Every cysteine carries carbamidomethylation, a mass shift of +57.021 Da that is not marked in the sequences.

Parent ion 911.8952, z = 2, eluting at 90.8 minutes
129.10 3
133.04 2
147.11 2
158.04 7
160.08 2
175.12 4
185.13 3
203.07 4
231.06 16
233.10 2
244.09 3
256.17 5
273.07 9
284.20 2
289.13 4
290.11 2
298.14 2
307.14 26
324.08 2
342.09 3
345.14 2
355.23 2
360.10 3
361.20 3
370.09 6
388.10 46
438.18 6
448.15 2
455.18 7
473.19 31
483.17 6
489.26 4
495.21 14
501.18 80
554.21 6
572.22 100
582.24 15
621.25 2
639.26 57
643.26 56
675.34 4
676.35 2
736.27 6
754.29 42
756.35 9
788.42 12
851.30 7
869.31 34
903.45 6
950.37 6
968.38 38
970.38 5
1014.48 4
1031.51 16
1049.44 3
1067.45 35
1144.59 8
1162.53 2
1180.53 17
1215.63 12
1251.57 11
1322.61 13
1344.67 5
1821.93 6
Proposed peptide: [+42.0106]-EEAEADCALAFAEAQR
Certainty: 0.55
Measured neutral mass: 1821.776 Da
Fragment annotation:
129.10 3 unknown
133.04 2 Imm-C(cam)
147.11 2 unknown
158.04 7 unknown
160.08 2 unknown
175.12 4 y1
185.13 3 unknown
203.07 4 unknown
231.06 16 unknown
233.10 2 unknown
244.09 3 unknown
256.17 5 int. ALA
273.07 9 unknown
284.20 2 unknown
289.13 4 unknown
290.11 2 unknown
298.14 2 unknown
307.14 26 unknown
324.08 2 unknown
342.09 3 unknown
345.14 2 unknown
355.23 2 unknown
360.10 3 unknown
361.20 3 unknown
370.09 6 unknown
388.10 46 unknown
438.18 6 unknown
448.15 2 unknown
455.18 7 unknown
473.19 31 a4
483.17 6 b4-H2O
489.26 4 unknown
495.21 14 unknown
501.18 80 b4
554.21 6 b5-H2O
572.22 100 b5
582.24 15 unknown
621.25 2 unknown
639.26 57 unknown
643.26 56 unknown
675.34 4 unknown
676.35 2 unknown
736.27 6 unknown
754.29 42 unknown
756.35 9 unknown
788.42 12 unknown
851.30 7 unknown
869.31 34 unknown
903.45 6 unknown
950.37 6 unknown
968.38 38 unknown
970.38 5 unknown
1014.48 4 unknown
1031.51 16 unknown
1049.44 3 unknown
1067.45 35 unknown
1144.59 8 unknown
1162.53 2 unknown
1180.53 17 unknown
1215.63 12 unknown
1251.57 11 y11
1322.61 13 y12
1344.67 5 unknown
1821.93 6 unknown

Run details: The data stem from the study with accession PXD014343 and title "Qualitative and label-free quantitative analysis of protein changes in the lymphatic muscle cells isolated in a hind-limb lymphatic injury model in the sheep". The sample was obtained from Ovis aries. Sample details: material: primary lymphatic muscle cells (cultured); medium: DMEM high glucose with 10% fetal bovine serum; pooling: cells pooled from three sheep by leg of origin. Peptides were produced with trypsin as the protease. MS used: Q Exactive.